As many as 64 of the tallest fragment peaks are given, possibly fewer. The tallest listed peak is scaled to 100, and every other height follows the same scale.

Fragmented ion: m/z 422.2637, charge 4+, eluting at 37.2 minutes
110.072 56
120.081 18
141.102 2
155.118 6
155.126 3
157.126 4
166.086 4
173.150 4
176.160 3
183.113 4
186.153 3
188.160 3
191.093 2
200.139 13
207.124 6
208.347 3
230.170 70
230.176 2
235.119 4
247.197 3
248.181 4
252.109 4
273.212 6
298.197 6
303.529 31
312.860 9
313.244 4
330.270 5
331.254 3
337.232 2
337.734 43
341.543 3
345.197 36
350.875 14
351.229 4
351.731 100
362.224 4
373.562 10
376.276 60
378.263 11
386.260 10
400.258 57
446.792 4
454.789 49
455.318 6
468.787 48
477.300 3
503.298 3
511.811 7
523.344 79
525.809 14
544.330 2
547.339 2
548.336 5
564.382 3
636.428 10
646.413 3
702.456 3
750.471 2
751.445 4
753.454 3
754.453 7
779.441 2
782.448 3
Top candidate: [+229.1629]-DK[+229.1629]PHNIFK[+229.1629]
How sure: 0.99
Runners-up: none
PTMs: a TMT 6/10/11-plex tag on the N-terminus, a TMT 6/10/11-plex tag on K2 and a TMT 6/10/11-plex tag on K8 | Molecular formula: C70[13C]12H131N16[15N]3O18 | Error: +1.4 ppm | Bonds covered: 7 of 7 | From protein: DnaJ homolog subfamily B member 1 (DNAJB1, P25685) | Organism: Homo sapiens | Measured neutral mass: 1685.026 Da | Order not fixed by the main ion series: none
Fragment ions: b2²⁺ = 351.731; y2 = 523.344; intact tag = 230.170; y1 = 376.276; b3²⁺ = 400.258; imm(H) = 110.072; b4²⁺ = 468.787; b1 = 345.197; imm(F) = 120.081; b5³⁺ = 350.875; b5²⁺ = 525.809; y3 = 636.428; b4³⁺ = 312.860; int K[+229.1629]P = 455.318; int PH-CO = 207.124; int PH = 235.119; int HN = 252.109; b2 = 702.456; y4 = 750.471

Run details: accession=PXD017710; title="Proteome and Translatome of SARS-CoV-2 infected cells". Species: Homo sapiens. Recorded for this sample: run type: fraction series; material: cells; fraction: 7. Cleavage enzyme: trypsin. Spectra were acquired by HCD fragmentation; the instrument was Q Exactive HF.